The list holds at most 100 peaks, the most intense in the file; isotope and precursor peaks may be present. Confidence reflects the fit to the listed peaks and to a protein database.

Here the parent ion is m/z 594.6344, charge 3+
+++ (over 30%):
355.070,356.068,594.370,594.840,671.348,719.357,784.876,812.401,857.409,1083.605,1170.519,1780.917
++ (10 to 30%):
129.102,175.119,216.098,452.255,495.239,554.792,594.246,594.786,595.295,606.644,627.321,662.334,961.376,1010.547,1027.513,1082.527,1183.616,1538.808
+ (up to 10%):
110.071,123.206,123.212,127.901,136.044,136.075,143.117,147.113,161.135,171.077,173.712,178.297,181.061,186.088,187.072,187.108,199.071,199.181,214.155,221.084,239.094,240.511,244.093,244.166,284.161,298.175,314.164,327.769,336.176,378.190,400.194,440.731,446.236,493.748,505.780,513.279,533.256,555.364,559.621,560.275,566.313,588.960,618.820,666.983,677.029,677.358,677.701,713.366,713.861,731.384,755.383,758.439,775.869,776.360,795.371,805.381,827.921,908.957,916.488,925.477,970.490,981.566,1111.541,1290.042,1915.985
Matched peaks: 175.119 [y1+], 446.236 [y4+], 671.348 [y6+], 336.176 [y6++], 857.409 [y8+], 970.490 [y9+], 1027.513 [y10+], 400.194 [b3+], 513.279 [b4+], 627.321 [b5+], 314.164 [b5++], 755.383 [b6+], 378.190 [b6++], 812.401 [b7+], 925.477 [b8+], 1111.541 [b10+], 795.371 [b7-NH3+], 588.960 [precursor-NH3+++]
Assignment: RAD(+57.02)LNQGIGEPQSPSR
Estimated confidence: low
Lower-ranked matches: (+57.02)-RADLNQGIGEPQSPSR, very low
Precursor neutral mass: 1780.881 Da

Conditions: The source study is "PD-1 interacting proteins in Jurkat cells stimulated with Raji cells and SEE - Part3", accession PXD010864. Biological source: Homo sapiens. Recorded for this sample: strain: Jurkat T cells with Raji B cells; material: cell lysate; extract: Strep-Tactin affinity purification of PD-1 complexes. The protease here was trypsin. Instrument: Orbitrap Fusion Lumos. These are deconvoluted peaks, so an ion of higher charge, the precursor included, can appear at its 1+ m/z.